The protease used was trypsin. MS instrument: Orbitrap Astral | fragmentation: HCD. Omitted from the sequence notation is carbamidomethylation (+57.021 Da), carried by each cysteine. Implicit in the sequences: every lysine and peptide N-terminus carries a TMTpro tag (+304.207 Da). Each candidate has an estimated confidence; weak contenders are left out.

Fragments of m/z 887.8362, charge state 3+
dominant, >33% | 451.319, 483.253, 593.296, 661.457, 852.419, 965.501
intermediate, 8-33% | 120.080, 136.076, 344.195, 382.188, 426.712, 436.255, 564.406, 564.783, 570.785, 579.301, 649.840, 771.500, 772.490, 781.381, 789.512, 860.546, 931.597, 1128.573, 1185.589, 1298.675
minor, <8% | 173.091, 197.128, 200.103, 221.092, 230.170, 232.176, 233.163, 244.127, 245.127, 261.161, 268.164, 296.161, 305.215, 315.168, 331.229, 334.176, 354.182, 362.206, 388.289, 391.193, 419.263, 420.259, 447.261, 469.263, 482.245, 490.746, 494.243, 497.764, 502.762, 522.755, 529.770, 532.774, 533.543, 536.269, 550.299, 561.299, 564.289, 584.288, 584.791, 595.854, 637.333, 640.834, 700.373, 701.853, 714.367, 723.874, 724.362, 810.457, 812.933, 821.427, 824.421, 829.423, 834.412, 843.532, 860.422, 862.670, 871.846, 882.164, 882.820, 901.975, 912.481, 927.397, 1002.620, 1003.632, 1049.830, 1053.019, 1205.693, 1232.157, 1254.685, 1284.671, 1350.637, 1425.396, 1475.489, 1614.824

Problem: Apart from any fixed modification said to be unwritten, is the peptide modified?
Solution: No, none to report.

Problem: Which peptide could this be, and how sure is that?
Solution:
* MGGSSGALYGLFLTAAAQPLK: 99%

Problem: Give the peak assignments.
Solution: y1 at 451.319; y2 at 564.406; y3 at 661.457; y3 2+ at 331.229; y4 at 789.512; y5 at 860.546; y6 at 931.597; y7 at 1002.620; b1 at 436.255; b3 at 550.299; b4 at 637.333; b5 at 724.362; b6 at 781.381; b7 at 852.419; b8 at 965.501; b9 at 1128.573; b10 at 1185.589; b11 at 1298.675; y4-H2O at 771.500; y4-NH3 at 772.490; y5-NH3 at 843.532; b7-H2O at 834.412; a7 at 824.421; parent-NH3 3+ at 882.164; TA internal at 173.091; AQ internal at 200.103; YG internal at 221.092; LF-CO internal at 233.163; TAA internal at 244.127; LF internal at 261.161; TAAA internal at 315.168; LYG internal at 334.176; FLT-H2O internal at 344.195; FLT internal at 362.206; LYGL internal at 447.261; Imm-F at 120.080; Imm-Y at 136.076; intact tag at 305.215